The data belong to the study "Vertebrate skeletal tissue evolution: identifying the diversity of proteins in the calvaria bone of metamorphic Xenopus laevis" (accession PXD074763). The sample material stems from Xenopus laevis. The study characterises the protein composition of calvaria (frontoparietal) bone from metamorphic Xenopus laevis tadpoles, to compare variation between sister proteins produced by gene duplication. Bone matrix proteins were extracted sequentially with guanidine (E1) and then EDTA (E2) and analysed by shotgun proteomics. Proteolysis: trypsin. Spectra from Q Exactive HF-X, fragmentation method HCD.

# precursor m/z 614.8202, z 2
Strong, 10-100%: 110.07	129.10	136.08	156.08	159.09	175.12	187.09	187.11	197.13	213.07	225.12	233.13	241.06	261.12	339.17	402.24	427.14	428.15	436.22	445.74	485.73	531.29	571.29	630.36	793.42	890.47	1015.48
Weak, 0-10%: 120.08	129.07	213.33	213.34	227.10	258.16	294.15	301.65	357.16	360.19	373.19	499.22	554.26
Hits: {"[-17.0265]-QINPYVENIR": 0.99}
Modified residues: cyclisation to pyroglutamate on the N-terminus
Chemical formula: C55H85N15O17
Theoretical neutral mass: 1227.6248 Da
Error: +0.9 ppm
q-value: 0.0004
Residues the ladder does not order: Q1-I2, N8-I9
Peak labels: y5 at 630.36 | y7 at 890.47 | y4 at 531.29 | y6 at 793.42 | a2 at 197.13 | int PY-CO at 233.13 | y7++ at 445.74 | b3 at 339.17 | int PY at 261.12 | y3 at 402.24 | y1 at 175.12 | b4 at 436.22 | b2 at 225.12 | imm(Y) at 136.08 | int PYV at 360.19